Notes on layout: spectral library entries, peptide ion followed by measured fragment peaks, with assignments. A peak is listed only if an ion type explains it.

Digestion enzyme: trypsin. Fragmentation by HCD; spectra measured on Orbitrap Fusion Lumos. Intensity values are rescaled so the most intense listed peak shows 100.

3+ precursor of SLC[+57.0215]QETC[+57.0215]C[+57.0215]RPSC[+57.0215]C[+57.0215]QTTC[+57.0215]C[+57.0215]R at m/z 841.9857
(133.044,47) imm. C(cam)
(173.129,64) a2
(201.124,19) b2
(289.097,29) int(C[+57.0215]Q)
(361.155,15) b3
(418.140,12) int(C[+57.0215]QE)
(495.182,5) y3
(596.230,10) y4
(618.257,4) b5
(665.246,6) y10^2
(697.278,12) y5
(743.298,12) y11^2
(775.282,11) y17^3
(823.313,24) y12^2
(825.338,6) y6
(903.328,41) y13^2
(945.344,6) y14-NH3^2
(953.852,91) y14^2
(985.367,7) y7
(1009.368,15) y15-H2O^2
(1018.373,100) y15^2
(1073.398,7) y16-H2O^2
(1073.892,34) y16-NH3^2
(1082.403,75) y16^2
(1145.399,8) y8
(1153.908,14) y17-NH3^2
(1162.419,71) y17^2
(1329.485,15) y10
Confidence in the match: 0.99

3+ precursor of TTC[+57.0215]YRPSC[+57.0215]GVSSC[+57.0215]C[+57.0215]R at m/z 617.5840
(129.102,2) int(GV-CO)
(133.043,7) imm. C(cam)
(157.097,7) int(GV)
(175.108,17) a2
(185.092,2) b2-H2O
(203.103,13) b2
(335.126,3) y5^2
(345.123,3) b3-H2O
(495.180,4) y3
(542.220,3) b9^2
(582.211,10) y4
(585.229,2) y10^2
(611.580,3) precursor-H2O^3
(611.915,3) precursor-NH3^3
(663.279,8) y11^2
(669.244,37) y5
(682.297,3) b5
(744.811,32) y12^2
(768.312,3) y6
(815.821,3) y13-H2O^2
(816.316,4) y13-NH3^2
(824.826,100) y13^2
(866.348,2) y14-H2O^2
(875.349,12) y14^2
(1083.435,7) b9
(1169.450,4) y10
(1182.503,2) b10
Confidence in the match: 0.90